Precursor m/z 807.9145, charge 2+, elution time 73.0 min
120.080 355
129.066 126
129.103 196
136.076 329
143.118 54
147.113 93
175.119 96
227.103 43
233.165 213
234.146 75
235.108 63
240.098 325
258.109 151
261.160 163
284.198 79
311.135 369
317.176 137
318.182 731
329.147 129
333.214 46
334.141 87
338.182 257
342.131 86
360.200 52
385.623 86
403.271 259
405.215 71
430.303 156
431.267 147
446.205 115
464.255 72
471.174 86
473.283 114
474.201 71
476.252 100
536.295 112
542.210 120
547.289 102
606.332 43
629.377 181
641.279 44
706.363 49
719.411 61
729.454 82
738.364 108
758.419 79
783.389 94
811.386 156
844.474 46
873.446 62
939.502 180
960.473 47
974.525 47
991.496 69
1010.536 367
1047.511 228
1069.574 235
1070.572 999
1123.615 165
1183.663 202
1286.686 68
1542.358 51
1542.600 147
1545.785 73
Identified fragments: 147.113 -> y1 | 234.146 -> y2 | 333.214 -> y3 | 464.255 -> y4 | 606.332 -> y6 | 719.411 -> y7 | 939.502 -> y9 | 1010.536 -> y10 | 1123.615 -> y11 | 1286.686 -> y12 | 258.109 -> b2 | 329.147 -> b3 | 129.103 -> y1-H2O | 240.098 -> b2-H2O | 311.135 -> b3-H2O | 474.201 -> b4-H2O | 991.496 -> b9-H2O | 405.215 -> internal YIAG | 476.252 -> internal QAYI | 136.076 -> Y immonium
Sequences that fit:
  EQAYIAGYLAAMVSK [99%]
Modifications: none
Elemental formula: C73H115N17O22S
Calculated mass: 1613.8123 Da
Error: +1.3 ppm
Explained intensity: 31%
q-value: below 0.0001
Observed mass: 1613.814 Da

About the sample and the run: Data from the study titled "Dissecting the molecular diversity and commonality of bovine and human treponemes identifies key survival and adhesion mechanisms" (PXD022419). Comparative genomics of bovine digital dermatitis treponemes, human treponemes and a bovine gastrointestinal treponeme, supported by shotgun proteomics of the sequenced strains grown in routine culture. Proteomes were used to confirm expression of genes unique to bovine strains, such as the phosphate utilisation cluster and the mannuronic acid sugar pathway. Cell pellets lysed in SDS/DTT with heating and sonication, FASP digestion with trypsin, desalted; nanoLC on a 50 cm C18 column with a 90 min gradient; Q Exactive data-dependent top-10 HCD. Proteolytic enzyme: trypsin. Spectra from Q Exactive.